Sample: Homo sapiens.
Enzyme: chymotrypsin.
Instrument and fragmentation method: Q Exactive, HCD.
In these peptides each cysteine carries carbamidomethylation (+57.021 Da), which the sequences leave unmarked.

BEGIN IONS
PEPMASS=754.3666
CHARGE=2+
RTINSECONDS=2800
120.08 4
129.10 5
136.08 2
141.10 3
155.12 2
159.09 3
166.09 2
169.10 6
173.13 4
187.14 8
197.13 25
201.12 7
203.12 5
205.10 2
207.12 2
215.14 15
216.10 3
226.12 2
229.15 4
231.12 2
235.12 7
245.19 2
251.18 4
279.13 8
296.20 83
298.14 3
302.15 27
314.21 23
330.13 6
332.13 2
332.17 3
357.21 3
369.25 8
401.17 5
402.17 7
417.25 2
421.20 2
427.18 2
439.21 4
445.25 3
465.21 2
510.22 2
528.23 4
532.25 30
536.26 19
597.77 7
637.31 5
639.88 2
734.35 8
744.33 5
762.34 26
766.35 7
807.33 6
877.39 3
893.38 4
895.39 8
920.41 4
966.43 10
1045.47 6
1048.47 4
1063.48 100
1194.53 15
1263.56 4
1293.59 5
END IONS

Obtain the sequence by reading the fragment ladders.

The precursor at m/z 754.3666 with charge 2+ has a neutral mass of 1506.719 Da.

The y-ion series, read from the C-terminus, with a start of 19.018 (water plus a proton):
y1 205.10: +186.08 = W
y2 302.15: +97.05 = P
y3 439.21: +137.06 = H
y4 536.26: +97.05 = P
y5 637.31: +101.05 = T
y6 766.35: +129.04 = E
y7 895.39: +129.04 = E
y8 966.43: +71.04 = A
y9 1063.48: +97.05 = P
y10 1194.53: +131.05 = M
y11 1293.59: +99.06 = V
Delta mass, final y ion to intact peptide (MH+): 214.14 = a gap that could be L/I + T

b-ion series, N-terminus onward, starting at 1.007 (a proton):
b2 215.14: +214.13 = a gap that could be L/I + T
b3 314.21: +99.07 = V
b4 445.25: +131.04 = M

What the steps support is [gap 214.13]VMPAEETPHPW; they leave the rest open.

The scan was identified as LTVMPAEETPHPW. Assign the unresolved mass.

The gap of 214.13 is LT, calculated 214.132.
The whole peptide comes to 1506.718 Da, against 1506.719 measured.

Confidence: almost certain, 99%
Annotated peaks: 205.10: y1; 302.15: y2; 439.21: y3; 536.26: y4; 637.31: y5; 766.35: y6; 895.39: y7; 966.43: y8; 1063.48: y9; 532.25: y9(2+); 1194.53: y10; 597.77: y10(2+); 1293.59: y11; 215.14: b2; 314.21: b3; 445.25: b4; 421.20: y3-H2O; 877.39: y7-H2O; 1045.47: y9-H2O; 197.13: b2-H2O; 296.20: b3-H2O; 187.14: a2; 417.25: a4; 141.10: PA-CO internal; 169.10: PA internal; 173.13: TV-CO internal; 201.12: TV internal; 203.12: VM-CO internal; 207.12: PH-CO internal; 231.12: VM internal; 235.12: PH internal; 298.14: PAE internal; 330.13: AEE internal; 332.17: PHP internal; 427.18: PAEE internal; 465.21: ETPH internal; 528.23: PAEET internal; 159.09: immonium W